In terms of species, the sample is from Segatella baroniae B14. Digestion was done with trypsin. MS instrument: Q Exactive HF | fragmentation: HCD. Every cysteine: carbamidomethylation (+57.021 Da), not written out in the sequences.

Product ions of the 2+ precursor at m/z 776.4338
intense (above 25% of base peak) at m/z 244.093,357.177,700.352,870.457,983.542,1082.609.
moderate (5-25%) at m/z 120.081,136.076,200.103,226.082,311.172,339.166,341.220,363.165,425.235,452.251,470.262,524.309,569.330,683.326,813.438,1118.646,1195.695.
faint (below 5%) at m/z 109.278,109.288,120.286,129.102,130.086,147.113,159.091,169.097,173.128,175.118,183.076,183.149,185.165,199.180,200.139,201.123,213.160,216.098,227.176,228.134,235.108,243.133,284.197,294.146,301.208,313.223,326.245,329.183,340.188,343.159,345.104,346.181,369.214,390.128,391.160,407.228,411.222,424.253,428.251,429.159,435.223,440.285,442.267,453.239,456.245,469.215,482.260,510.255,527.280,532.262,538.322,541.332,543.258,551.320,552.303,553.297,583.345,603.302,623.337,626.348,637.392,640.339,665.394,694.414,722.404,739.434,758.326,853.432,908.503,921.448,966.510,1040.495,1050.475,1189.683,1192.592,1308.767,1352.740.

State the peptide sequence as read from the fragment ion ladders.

Precursor m/z = 776.4338, charge = 2+, neutral mass = 1550.853 Da.

y series (read from the C-terminus; start 19.018, water plus a proton):
y1 175.118: +156.100 = R
y3 346.181: +171.063 = a mass that would fit G + N
y4 532.262: +186.081 = W
y5 603.302: +71.040 = A
y6 700.352: +97.050 = P
y7 813.438: +113.086 = L/I
y8 870.457: +57.019 = G
y9 983.542: +113.085 = L/I
y10 1082.609: +99.067 = V
y11 1195.695: +113.086 = L/I
y12 1308.767: +113.072 = L/I
Gap from the last y ion to MH+: 243.09 = a mass that would fit D + Q, or E + N, or G + W

b series, N-terminal residue first, counted from a proton (1.007):
b2 244.093: +243.086 = a mass that would fit D + Q, or E + N, or G + W
b3 357.177: +113.084 = L/I
b4 470.262: +113.085 = L/I
b5 569.330: +99.068 = V
b7 739.434: +170.104 = a mass that would fit A + V, or G + L/I

These steps get as far as (243.086 Da)LLVLGLPAW(171.063 Da)R, leaving the gaps open. L = Leu or Ile.

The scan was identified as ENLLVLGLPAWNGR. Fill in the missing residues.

243.086: EN, 243.086 by calculation
171.063: NG, 171.064 by calculation
Calculated mass 1550.857 Da; observed 1550.853 Da.

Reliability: confident, 99%
Peak assignments: [(175.118, "y1+"), (346.181, "y3+"), (532.262, "y4+"), (603.302, "y5+"), (700.352, "y6+"), (813.438, "y7+"), (870.457, "y8+"), (983.542, "y9+"), (1082.609, "y10+"), (1195.695, "y11+"), (1308.767, "y12+"), (244.093, "b2+"), (357.177, "b3+"), (470.262, "b4+"), (569.330, "b5+"), (739.434, "b7+"), (683.326, "y6-NH3+"), (853.432, "y8-NH3+"), (966.510, "y9-NH3+"), (226.082, "b2-H2O+"), (339.166, "b3-H2O+"), (452.251, "b4-H2O+"), (551.320, "b5-H2O+"), (552.303, "b5-NH3+"), (722.404, "b7-NH3+"), (216.098, "a2+"), (329.183, "a3+"), (442.267, "a4+"), (541.332, "a5+"), (169.097, "internal PA"), (185.165, "internal LV-CO"), (199.180, "internal LL-CO"), (200.139, "internal NL-CO"), (213.160, "internal LV"), (227.176, "internal LL"), (228.134, "internal NL"), (284.197, "internal LGL"), (326.245, "internal LLV"), (341.220, "internal NLL"), (440.285, "internal NLLV"), (159.091, "imm. W")]